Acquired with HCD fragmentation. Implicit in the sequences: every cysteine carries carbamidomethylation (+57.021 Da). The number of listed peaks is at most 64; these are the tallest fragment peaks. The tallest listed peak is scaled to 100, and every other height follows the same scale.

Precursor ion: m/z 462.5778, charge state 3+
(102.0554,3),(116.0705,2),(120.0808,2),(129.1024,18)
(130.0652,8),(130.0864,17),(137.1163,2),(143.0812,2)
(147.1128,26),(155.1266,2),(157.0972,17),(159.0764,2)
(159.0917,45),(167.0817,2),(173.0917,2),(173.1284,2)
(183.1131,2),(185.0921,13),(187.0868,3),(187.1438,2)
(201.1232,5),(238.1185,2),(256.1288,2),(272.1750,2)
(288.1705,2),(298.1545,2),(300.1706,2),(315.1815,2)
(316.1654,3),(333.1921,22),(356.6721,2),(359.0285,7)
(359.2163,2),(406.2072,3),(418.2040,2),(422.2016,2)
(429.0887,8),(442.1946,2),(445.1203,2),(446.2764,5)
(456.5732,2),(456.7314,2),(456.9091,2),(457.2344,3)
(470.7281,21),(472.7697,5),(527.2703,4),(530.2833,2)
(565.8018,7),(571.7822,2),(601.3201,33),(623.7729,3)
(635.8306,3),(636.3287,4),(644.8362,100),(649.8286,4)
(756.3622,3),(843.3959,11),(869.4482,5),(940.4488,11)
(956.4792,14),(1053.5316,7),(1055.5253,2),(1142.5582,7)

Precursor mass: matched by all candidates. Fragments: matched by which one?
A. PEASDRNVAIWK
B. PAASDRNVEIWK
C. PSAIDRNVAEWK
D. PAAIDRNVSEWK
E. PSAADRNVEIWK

PSAADRNVEIWK (E). Matching the b and y ions to the spectrum gives 8 for A, 13 for B, 9 for C, 5 for D and 17 for E.

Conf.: 99%
Explained peaks: imm(E) = 102.0554; y1-H2O = 129.1024; y1-NH3 = 130.0864; internal AA = 143.0812; y1 = 147.1128; a2 = 157.0972; internal SA = 159.0764; imm(W) = 159.0917; b2-H2O = 167.0817; b2 = 185.0921; b3-H2O = 238.1185; b3 = 256.1288; internal IW-CO = 272.1750; internal IW = 300.1706; y2-H2O = 315.1815; y2-NH3 = 316.1654; y2 = 333.1921; b7 2+ = 356.6721; b8 2+ = 406.2072; b5 = 442.1946; y3 = 446.2764; precursor-H2O 3+ = 456.5732; precursor-H2O 3+ 13C = 456.9091; b9 2+ = 470.7281; y7 2+ = 472.7697; b10 2+ = 527.2703; y8 2+ = 530.2833; y9 2+ = 565.8018; y10 2+ = 601.3201; y11-H2O 2+ = 635.8306; y11-NH3 2+ = 636.3287; y11 2+ = 644.8362; b9 = 940.4488; b10 = 1053.5316